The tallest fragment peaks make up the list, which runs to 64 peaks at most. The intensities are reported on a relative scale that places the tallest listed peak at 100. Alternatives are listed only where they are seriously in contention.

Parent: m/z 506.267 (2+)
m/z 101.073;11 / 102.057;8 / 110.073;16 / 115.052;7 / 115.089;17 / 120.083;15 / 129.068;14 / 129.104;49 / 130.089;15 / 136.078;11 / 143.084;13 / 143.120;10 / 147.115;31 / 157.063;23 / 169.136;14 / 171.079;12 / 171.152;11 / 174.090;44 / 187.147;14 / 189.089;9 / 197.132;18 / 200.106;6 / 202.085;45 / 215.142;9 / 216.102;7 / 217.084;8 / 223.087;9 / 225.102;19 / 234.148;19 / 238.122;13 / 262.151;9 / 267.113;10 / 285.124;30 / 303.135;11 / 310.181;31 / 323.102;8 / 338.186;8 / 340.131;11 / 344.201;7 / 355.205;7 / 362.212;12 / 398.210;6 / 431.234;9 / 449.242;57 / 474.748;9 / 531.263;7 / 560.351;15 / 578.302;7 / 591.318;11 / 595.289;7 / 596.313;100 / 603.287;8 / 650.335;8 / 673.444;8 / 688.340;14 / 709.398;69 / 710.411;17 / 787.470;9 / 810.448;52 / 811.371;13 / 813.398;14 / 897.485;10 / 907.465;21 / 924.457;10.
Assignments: 147.115 y1; 234.148 y2; 362.212 y3; 449.242 y4; 596.313 y5; 709.398 y6; 355.205 y6++; 810.448 y7; 897.485 y8; 202.085 b2; 303.135 b3; 129.104 y1-H2O; 130.089 y1-NH3; 344.201 y3-H2O; 431.234 y4-H2O; 578.302 y5-H2O; 285.124 b3-H2O; 398.210 b4-H2O; 174.090 a2; 171.079 internal ST-H2O; 187.147 internal TL-CO; 189.089 internal ST; 197.132 internal TL-H2O; 215.142 internal TL; 216.102 internal SQ; 101.073 Imm-Q; 120.083 Imm-F
Rank 1: NSTLFSQSK
Confidence: almost certain, 99%
Modifications: none
Matched intensity: 60%
Cleavages seen: 8 of 8
From protein: Glycosyl transferase family 1 domain-containing protein (CNY62_04685, A0A1D2LXV5)
Position in protein: 194-202
Protein's organism: Brochothrix thermosphacta
Residues whose order the peaks leave open: none
Likely also present: AAGIGSHITDEQYR [z=3] - 143.084 b2; 200.106 b3; 338.186 y2; 595.289 y4; 811.371 y6; 924.457 y7

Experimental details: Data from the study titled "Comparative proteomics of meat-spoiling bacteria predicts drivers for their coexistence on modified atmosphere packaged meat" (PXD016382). The sample: material: bacterial cells; medium: meat simulation medium; time: exponential growth phase. The digesting enzyme was trypsin. Spectra from Q Exactive HF-X, fragmentation method HCD.